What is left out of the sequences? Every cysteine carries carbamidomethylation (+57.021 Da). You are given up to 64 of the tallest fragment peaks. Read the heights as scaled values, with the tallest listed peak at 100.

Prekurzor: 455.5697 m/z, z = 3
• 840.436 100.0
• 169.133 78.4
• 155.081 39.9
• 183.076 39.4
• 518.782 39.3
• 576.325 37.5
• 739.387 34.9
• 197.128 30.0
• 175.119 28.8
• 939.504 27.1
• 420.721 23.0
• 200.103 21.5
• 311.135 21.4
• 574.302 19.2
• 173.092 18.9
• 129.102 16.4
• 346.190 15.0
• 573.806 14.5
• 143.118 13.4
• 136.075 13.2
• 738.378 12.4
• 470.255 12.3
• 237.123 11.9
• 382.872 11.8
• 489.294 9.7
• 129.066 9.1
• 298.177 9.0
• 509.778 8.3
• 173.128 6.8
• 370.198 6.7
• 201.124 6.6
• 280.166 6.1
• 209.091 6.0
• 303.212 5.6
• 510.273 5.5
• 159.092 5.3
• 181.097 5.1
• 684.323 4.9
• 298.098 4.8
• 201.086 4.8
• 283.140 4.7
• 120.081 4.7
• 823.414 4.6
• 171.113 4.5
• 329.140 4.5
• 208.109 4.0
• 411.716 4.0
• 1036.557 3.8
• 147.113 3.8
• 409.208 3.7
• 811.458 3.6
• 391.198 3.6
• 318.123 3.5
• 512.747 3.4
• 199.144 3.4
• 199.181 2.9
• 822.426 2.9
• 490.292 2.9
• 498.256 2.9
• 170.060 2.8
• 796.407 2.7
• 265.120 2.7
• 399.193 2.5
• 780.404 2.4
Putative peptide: EAQPVTYSWKR
Certainty: almost certain
Could also be: none
Modified residues: none | Mass error: -0.9 ppm | Share of listed intensity explained: 78% | Cleavages seen: 9 of 10 | Source protein: Ig-like domain-containing protein (A0A8C4HRT4) | Position in protein: 148-158 | Taxon: Dicentrarchus labrax
Assigned peaks:
136.08: imm(Y)
159.09: imm(W)
169.13: int PV-28
173.09: a2
173.13: int VT-28
175.12: y1
183.08: b2-18
197.13: int PV
200.10: int AQ
201.09: b2
201.12: int VT
237.12: int TY-28
265.12: int TY
280.17: int PVT-18
298.18: int PVT
303.21: y2
311.14: b3-18
346.19: y8^3
370.20: y5^2
411.72: y6-18^2
420.72: y6^2
470.26: y7^2
489.29: y3
509.78: y8-18^2
510.27: y8-17^2
518.78: y8^2
573.81: y9-18^2
574.30: y9-17^2
576.33: y4
739.39: y5
822.43: y6-18
823.41: y6-17
840.44: y6
939.50: y7
1036.56: y8

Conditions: Organism(s): Dicentrarchus labrax. Digestion protease: trypsin. The mass spectrometer was Orbitrap Exploris 480.